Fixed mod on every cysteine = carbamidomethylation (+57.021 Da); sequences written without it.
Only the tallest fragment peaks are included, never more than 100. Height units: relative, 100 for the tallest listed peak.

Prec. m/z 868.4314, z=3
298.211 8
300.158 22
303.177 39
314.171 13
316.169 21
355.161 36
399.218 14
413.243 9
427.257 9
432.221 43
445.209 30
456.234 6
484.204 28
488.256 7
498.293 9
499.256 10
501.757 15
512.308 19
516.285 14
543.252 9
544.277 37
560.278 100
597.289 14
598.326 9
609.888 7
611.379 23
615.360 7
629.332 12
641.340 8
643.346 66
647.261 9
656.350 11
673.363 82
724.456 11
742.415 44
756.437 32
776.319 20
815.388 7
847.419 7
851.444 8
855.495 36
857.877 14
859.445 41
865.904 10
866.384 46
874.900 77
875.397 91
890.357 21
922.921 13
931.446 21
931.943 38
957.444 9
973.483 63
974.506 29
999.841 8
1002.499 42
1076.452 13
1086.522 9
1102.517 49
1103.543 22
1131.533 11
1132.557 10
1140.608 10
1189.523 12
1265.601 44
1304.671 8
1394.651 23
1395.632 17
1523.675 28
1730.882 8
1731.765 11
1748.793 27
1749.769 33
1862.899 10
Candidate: MLAEVVVLPQEEYENWIQEQR
Reliability: confident
Molecular formula: C116H179N29O37S
Precursor error: -0.5 ppm
Matched intensity: 68%
Bonds covered: 16 of 20
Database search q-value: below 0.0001
Protein: cytochrome-c oxidase (coxB, Q1CZF2)
Residues: 193-213
Species: Myxococcus xanthus
Observed mass: 2602.272 Da
Assignments: y4 at 560.278, y13^2+i at 875.397, y5 at 673.363, y13^2 at 874.900, b6 at 643.346, y7 at 973.483, y8 at 1102.517, y13-17^2 at 866.384, b7 at 742.415, y9 at 1265.601, y3 at 432.221, y6 at 859.445, y2 at 303.177, y14^2+i at 931.943, b5 at 544.277, b8 at 855.495, int(PQE) at 355.161, b4 at 445.209, y11 at 1523.675, int(PQEE) at 484.204, y13 at 1748.793, y10 at 1394.651, int(AEV) at 300.158, y14^2 at 931.446, b3 at 316.169, a5 at 516.285, y14-17^2 at 922.921, int(LAE) at 314.171, y13-17 at 1731.765, y13-18^2 at 865.904, y4-17 at 543.252, int(EVVV) at 427.257, int(VVV) at 298.211

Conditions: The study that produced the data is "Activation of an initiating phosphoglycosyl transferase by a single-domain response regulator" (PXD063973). Sample species: Myxococcus xanthus DK 1622. Experimental condition: strain: DK1622 background; material: cells. The digest was prepared with trypsin. Run on Orbitrap Exploris 480, fragmented with HCD.